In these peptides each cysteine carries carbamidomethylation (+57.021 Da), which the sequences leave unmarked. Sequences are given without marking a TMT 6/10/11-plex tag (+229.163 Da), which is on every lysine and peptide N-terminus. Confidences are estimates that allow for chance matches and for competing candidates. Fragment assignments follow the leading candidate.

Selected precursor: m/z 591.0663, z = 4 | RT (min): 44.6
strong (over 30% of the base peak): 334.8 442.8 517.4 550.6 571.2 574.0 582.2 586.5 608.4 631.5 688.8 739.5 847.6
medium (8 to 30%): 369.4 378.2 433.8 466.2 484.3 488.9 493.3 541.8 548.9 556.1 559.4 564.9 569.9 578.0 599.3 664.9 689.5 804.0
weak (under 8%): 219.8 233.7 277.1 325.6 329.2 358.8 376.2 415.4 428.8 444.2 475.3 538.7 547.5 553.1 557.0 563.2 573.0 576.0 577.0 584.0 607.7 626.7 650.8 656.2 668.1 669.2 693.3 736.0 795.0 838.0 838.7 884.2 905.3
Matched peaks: 517.4 y7^2+, 739.5 y11^2+, 586.5 parent-H2O^4+, 574.0 y8^2+, 631.5 y9^2+, 608.4 b9^2+, 688.8 y10^2+, 847.6 y13^2+, 550.6 b8^2+, 442.8 b6^2+, 334.8 b4^2+, 493.3 b7^2+ or y11^3+, 664.9 b10^2+, 804.0 y12^2+, 599.3 b9-H2O^2+, 466.2 b2, 564.9 y8-H2O^2+, 488.9 y6^2+, 378.2 b5^2+, 541.8 b8-H2O^2+, 693.3 b11^2+, 329.2 b1
Match: VHSDSETDDIGFIPSKR
Confidence in the match: 99%
Modifications: only the fixed ones; Calculated mass: 2360.2378 Da; Mass error: -0.7 ppm; Matched intensity: 64%; Cleavages seen: 10 of 16; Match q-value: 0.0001; Protein: Disks large homolog 4 (Dlg4, Q62108); Position in protein: 476-492; Organism: Mus musculus; Observed mass: 2360.236 Da

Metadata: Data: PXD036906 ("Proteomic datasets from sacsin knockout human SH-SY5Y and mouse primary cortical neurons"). organism=Mus musculus. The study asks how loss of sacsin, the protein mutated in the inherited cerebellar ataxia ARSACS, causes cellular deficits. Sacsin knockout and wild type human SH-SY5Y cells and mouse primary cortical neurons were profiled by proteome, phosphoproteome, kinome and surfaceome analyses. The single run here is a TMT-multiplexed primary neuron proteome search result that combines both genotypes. Digestion: trypsin. Fragmentation method: CID. Fragment masses are of low resolution, good to about 0.5 m/z.